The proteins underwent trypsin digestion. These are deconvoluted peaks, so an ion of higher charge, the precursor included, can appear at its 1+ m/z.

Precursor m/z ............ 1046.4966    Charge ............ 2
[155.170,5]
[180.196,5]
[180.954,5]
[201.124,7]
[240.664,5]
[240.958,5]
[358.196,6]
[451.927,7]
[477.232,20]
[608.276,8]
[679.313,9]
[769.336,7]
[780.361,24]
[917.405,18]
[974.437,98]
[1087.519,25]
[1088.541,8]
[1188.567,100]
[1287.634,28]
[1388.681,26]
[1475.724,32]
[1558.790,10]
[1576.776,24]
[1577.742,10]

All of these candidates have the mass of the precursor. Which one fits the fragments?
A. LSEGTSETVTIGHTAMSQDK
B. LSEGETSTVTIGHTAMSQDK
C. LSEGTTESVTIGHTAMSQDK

B.

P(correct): 99%
Peak annotations: 201.12 (b2), 477.23 (y4), 608.28 (y5), 679.31 (y6), 780.36 (y7), 917.41 (y8), 974.44 (y9), 1087.52 (y10), 1188.57 (y11), 1287.63 (y12), 1388.68 (y13), 1475.72 (y14), 1576.78 (y15)